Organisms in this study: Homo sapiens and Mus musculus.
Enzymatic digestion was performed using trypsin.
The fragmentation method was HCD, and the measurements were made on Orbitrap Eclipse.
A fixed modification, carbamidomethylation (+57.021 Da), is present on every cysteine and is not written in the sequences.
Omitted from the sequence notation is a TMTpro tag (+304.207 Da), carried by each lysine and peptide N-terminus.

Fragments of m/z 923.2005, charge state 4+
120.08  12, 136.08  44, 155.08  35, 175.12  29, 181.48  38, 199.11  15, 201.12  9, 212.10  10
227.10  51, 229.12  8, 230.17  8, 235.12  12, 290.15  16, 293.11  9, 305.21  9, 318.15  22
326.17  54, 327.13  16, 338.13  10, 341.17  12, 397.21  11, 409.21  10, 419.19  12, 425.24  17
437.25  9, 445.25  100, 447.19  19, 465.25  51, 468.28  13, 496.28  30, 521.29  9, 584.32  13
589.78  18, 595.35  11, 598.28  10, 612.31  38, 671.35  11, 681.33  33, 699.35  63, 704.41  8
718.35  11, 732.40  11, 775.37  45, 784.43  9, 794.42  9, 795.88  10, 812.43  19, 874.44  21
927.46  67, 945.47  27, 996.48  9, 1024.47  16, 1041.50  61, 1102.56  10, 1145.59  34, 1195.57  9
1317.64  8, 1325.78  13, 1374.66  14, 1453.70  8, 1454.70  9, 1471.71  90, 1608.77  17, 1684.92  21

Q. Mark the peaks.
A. y1+ +R 175.12 | y4+ +GNV 445.25 | y7+ +GTD 718.35 | y8+ +G 775.37 | y9+ +V 874.44 | y10+ +A 945.47 | y12+ +TV 1145.59 | y14+ +GD 1317.64 | y15+ +G 1374.66 | y16+ +P 1471.71 | y17+ +H 1608.77 | b1+ +C 465.25 | b2+ +F 612.31 | b3+ +S 699.35 | b4+ +I 812.43 | b5+ +D 927.46 | b6+ +N 1041.50 | b8+ +PG 1195.57 | y16-H2O+ 1453.70 | y16-NH3+ 1454.70 | y17-H2O++ 795.88 | b3-H2O+ 681.33 | b4-H2O+ 794.42 | b6-NH3+ 1024.47 | a1+ 437.25 | a2+ 584.32 | a3+ 671.35 | a4+ 784.43 | int(PG) 155.08 | int(EP-CO) 199.11 | int(SI) 201.12 | int(NP) 212.10 | int(EP) 227.10 | int(ID) 229.12 | int(HP) 235.12 | int(YE) 293.11 | int(PGY) 318.15 | int(PEV) 326.17 | int(DNP) 327.13 | int(PEVV) 425.24 | int(PGYE) 447.19 | int(PEVVA) 496.28 | int(PEVVAV) 595.35 | imm. F 120.08 | imm. Y 136.08 | intact tag 305.21

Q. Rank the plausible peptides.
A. CFSIDNPGYEPEVVAVHPGGDTVAVGGTDGNVR
Match probability: 99%

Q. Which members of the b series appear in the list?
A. b1, b2, b3, b4, b5, b6 and b8.

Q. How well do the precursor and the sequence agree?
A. Calculated m/z: 923.2011; error: -0.6 ppm.

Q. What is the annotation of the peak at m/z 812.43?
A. Identity of m/z 812.43: b4+ - the first 4 residues (CFSI), charge 1+.

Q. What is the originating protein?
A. WD repeat-containing protein 1 (Wdr1, O88342, Mus musculus), residues 438 to 470.